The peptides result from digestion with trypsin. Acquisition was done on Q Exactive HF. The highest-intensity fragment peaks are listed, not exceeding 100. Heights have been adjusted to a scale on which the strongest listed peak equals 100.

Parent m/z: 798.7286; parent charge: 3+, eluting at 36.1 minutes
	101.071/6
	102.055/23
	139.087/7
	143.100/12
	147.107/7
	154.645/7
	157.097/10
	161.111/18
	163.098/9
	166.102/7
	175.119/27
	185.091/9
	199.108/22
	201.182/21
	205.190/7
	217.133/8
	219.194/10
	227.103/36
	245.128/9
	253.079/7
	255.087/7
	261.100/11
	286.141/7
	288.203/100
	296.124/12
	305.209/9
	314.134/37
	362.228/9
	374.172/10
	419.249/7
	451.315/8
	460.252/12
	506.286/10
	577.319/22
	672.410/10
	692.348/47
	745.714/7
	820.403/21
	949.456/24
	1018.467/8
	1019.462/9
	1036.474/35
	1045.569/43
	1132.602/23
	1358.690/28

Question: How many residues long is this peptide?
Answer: 20 residues in total.

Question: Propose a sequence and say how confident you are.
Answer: (itraq8)-GGSADQESPESPFEVLGDLR (prob. 99%)

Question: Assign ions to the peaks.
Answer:
101.071  imm. Q
102.055  imm. E
157.097  int SP-CO
175.119  y1
185.091  int SP
199.108  int PE-CO
217.133  int PF-CO
227.103  int PE
245.128  int PF
286.141  int LGD
288.203  y2
296.124  int ESP-H2O
314.134  int ESP
362.228  b1
374.172  int PFE
419.249  b2
460.252  y4
506.286  b3
577.319  b4
672.410  y6
692.348  b5
820.403  b6
949.456  b7
1018.467  b8-H2O
1019.462  b8-NH3
1036.474  b8
1045.569  y9
1132.602  y10
1358.690  y12

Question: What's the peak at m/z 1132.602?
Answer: The signal at m/z 1132.602 corresponds to y10, namely the last 10 residues (SPFEVLGDLR), charge 1+.

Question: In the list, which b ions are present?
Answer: b1, b2, b3, b4, b5, b6, b7 and b8.